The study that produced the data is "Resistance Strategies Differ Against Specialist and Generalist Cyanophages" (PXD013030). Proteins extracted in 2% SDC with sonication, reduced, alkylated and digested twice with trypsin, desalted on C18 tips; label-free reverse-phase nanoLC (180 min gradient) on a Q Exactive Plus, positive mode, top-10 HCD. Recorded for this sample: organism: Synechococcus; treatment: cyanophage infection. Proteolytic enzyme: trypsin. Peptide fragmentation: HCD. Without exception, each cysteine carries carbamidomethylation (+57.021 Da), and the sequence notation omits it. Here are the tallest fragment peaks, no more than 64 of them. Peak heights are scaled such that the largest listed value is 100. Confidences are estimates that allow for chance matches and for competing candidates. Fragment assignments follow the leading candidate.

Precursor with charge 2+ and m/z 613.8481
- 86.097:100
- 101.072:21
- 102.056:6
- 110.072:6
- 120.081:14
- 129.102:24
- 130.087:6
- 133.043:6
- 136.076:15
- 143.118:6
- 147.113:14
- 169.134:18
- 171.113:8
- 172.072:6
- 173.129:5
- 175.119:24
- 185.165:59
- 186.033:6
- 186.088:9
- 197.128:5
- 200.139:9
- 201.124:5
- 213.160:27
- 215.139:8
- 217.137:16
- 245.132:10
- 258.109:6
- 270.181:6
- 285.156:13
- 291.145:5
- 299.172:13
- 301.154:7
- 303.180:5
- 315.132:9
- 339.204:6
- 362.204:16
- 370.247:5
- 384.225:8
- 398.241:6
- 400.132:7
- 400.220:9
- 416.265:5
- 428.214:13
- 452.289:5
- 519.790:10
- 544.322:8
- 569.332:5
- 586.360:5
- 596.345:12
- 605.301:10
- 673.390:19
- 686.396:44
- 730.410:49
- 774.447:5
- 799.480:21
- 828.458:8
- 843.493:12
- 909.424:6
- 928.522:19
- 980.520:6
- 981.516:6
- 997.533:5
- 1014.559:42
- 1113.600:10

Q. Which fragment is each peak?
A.
- 175.119: y1
- 303.180: y2
- 416.265: y3
- 544.322: y4
- 686.396: y6
- 799.480: y7
- 928.522: y8
- 1113.600: y10
- 171.113: b2
- 299.172: b3
- 428.214: b4
- 519.790: y9-18^2
- 143.118: a2
- 400.220: a4
- 315.132: GQE internal
- 384.225: IAAQ internal
- 86.097: immonium L/I
- 101.072: immonium Q
- 102.056: immonium E

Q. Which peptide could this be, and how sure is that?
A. IGQEIAAQLQR
Estimated probability: 0.99

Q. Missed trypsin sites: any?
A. None.

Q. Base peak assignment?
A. m/z 86.097 is labelled immonium L/I, which refers to the immonium ion of leucine or isoleucine.